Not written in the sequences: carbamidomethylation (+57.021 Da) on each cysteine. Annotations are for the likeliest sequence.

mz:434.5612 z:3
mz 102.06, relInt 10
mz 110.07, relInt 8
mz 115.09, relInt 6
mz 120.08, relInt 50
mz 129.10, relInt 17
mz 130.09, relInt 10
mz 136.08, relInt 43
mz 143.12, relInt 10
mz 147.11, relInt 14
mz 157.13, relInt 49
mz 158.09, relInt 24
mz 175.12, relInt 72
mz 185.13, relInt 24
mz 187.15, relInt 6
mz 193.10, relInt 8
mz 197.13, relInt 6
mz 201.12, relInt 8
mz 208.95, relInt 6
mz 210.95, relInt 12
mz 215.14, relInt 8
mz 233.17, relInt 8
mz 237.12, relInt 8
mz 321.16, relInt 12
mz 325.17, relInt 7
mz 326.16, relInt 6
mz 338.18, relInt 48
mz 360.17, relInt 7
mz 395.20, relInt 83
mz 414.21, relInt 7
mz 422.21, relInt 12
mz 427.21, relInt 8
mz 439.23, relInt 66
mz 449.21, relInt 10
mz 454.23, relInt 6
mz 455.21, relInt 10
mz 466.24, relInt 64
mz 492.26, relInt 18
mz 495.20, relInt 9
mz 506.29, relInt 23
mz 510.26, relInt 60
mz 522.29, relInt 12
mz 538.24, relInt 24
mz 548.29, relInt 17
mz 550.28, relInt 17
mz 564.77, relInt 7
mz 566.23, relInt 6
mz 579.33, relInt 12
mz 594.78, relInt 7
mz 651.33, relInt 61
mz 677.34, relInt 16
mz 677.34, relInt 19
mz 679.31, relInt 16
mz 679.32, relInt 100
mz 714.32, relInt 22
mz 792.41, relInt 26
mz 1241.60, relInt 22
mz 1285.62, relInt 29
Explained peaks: y1 +R 175.12, y2 +Y 338.18, y3 +T 439.23, y4 +A 510.26, y10^2+ 594.78, b2 +LA 185.13, b5 +LD[Cation:Al]L 550.28, b6 +E 679.32, b7 +I 792.41, y1-NH3 158.09, y2-NH3 321.16, y3-NH3 422.21, y4-H2O 492.26, a2 157.13, a5 522.29, a6 651.33, internal-LD[Cation:Al]LE 495.20, E immonium 102.06, Y immonium 136.08
Sequence: LALDLEIATYR with an aluminium ion in place of three protons (+23.958 Da); the site is not settled
Assignment confidence: probable, 90%
Other contenders: none in contention

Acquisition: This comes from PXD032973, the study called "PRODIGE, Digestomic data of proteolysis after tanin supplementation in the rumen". Organism of origin: Medicago x varia. Proteins were cut into peptides with trypsin.